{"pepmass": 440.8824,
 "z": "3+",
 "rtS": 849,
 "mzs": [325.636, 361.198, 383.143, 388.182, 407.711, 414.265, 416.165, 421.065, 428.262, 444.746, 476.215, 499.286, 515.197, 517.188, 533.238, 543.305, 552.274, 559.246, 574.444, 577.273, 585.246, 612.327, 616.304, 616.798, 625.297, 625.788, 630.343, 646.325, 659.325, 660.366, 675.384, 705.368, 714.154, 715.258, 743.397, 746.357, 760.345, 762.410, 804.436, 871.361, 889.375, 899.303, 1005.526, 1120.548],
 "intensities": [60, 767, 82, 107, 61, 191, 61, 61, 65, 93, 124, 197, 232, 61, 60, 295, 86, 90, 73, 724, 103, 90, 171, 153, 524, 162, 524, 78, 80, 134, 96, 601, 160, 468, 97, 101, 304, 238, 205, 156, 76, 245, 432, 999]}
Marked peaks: 361.20 [y2 +WR]; 577.27 [y4 +TD]; 705.37 [y5 +K]; 804.44 [y6 +V]; 1120.55 [y9 +DSN]; 625.30 [y10^2+ +E]; 517.19 [b5]
Candidate: AEDSNVKTDWR
Reliability: 99%
Modifications: none; Calculated monoisotopic mass: 1319.6106 Da; Mass error: +11.2 ppm; Backbone bonds with an ion: 6 of 10; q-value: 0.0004; From protein: Glycoside hydrolase family 5 domain-containing protein (P43SY_007105, A0AAD5L964); Protein positions: 230-240; Neutral mass: 1319.625 Da; Residues the ladder does not order: D3-N5, T8-D9, W10-R11

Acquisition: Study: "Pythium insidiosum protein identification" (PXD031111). The sample derives from Pythium sp. PV So7. Conditions of this sample: strain: Pi-S; material: cell-free culture filtrate; medium: Sabouraud dextrose broth; time: 7 days; treatment: 37 °C (body temperature). The proteins were cleaved with trypsin. The spectra were recorded on Bruker Daltonics micrOTOF series.